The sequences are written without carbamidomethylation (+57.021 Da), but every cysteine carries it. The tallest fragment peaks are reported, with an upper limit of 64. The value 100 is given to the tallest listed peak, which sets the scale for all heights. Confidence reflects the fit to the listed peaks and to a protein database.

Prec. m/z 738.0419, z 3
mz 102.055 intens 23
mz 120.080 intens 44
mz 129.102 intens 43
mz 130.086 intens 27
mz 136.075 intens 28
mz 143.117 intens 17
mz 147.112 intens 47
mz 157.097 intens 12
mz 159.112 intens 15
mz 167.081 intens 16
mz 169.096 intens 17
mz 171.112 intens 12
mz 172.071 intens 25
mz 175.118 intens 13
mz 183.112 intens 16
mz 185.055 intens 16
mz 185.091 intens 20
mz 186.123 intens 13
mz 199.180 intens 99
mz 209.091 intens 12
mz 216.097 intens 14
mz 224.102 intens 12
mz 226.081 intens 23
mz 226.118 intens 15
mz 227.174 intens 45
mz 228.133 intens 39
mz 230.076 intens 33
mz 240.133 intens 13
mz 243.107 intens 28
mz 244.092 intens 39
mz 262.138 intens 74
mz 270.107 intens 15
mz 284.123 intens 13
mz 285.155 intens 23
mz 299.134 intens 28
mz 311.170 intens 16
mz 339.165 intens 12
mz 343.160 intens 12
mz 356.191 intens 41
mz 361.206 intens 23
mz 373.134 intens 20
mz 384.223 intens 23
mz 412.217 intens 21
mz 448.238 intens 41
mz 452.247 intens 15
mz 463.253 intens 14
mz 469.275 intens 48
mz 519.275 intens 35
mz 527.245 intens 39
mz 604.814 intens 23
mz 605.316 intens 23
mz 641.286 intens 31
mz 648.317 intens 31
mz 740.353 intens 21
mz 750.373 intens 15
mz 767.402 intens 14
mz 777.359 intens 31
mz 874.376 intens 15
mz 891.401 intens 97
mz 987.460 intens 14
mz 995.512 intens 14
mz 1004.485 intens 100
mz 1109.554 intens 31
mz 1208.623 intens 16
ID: IIGNAPSGGIDNVLNEEASVDK (firm, 99%)
PTMs: none; Elemental formula: C93H154N26O36; Monoisotopic mass: 2211.1019 Da; Error: +0.9 ppm; Matched intensity: 78%; Bond coverage: 14 of 21; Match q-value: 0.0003
Marked peaks:
mz 102.055 intens 23 <immonium E>
mz 120.080 intens 44 <n/a>
mz 129.102 intens 43 <y1-H2O>
mz 130.086 intens 27 <y1-NH3>
mz 136.075 intens 28 <n/a>
mz 143.117 intens 17 <int. IG-CO>
mz 147.112 intens 47 <y1>
mz 157.097 intens 12 <int. PS-CO>
mz 159.112 intens 15 <n/a>
mz 167.081 intens 16 <int. PS-H2O>
mz 169.096 intens 17 <int. AP>
mz 171.112 intens 12 <int. IG>
mz 172.071 intens 25 <int. GN>
mz 175.118 intens 13 <n/a>
mz 183.112 intens 16 <n/a>
mz 185.055 intens 16 <n/a>
mz 185.091 intens 20 <int. PS>
mz 186.123 intens 13 <n/a>
mz 199.180 intens 99 <a2>
mz 209.091 intens 12 <n/a>
mz 216.097 intens 14 <int. NE-CO>
mz 224.102 intens 12 <n/a>
mz 226.081 intens 23 <int. NE-H2O>
mz 226.118 intens 15 <n/a>
mz 227.174 intens 45 <b2>
mz 228.133 intens 39 <int. LN>
mz 230.076 intens 33 <int. DN>
mz 240.133 intens 13 <n/a>
mz 243.107 intens 28 <int. GNA>
mz 244.092 intens 39 <int. NE>
mz 262.138 intens 74 <y2>
mz 270.107 intens 15 <n/a>
mz 284.123 intens 13 <n/a>
mz 285.155 intens 23 <int. IGN>
mz 299.134 intens 28 <int. PSGG>
mz 311.170 intens 16 <n/a>
mz 339.165 intens 12 <n/a>
mz 343.160 intens 12 <int. IDN>
mz 356.191 intens 41 <int. IGNA>
mz 361.206 intens 23 <y3>
mz 373.134 intens 20 <int. NEE>
mz 384.223 intens 23 <n/a>
mz 412.217 intens 21 <int. PSGGI>
mz 448.238 intens 41 <y4>
mz 452.247 intens 15 <b5-NH3>
mz 463.253 intens 14 <n/a>
mz 469.275 intens 48 <b5>
mz 519.275 intens 35 <y5>
mz 527.245 intens 39 <int. PSGGID>
mz 604.814 intens 23 <n/a>
mz 605.316 intens 23 <n/a>
mz 641.286 intens 31 <n/a>
mz 648.317 intens 31 <y6>
mz 740.353 intens 21 <n/a>
mz 750.373 intens 15 <b9-NH3>
mz 767.402 intens 14 <b9>
mz 777.359 intens 31 <y7>
mz 874.376 intens 15 <y8-NH3>
mz 891.401 intens 97 <y8>
mz 987.460 intens 14 <y9-NH3>
mz 995.512 intens 14 <b11>
mz 1004.485 intens 100 <y9>
mz 1109.554 intens 31 <b12>
mz 1208.623 intens 16 <b13>

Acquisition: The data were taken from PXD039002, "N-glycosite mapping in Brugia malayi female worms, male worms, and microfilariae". Origin (species): Brugia malayi. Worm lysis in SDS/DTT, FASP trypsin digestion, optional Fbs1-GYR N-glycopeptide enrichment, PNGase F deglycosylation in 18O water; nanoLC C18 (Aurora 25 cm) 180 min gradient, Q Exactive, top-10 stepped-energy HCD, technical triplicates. Experimental condition: material: microfilariae; time: microfilariae; treatment: PNGase F deglycosylation in 18O water; extract: total tryptic peptides (no enrichment). Digestion protease: trypsin. Tandem mass spectra were obtained on Q Exactive by means of HCD fragmentation.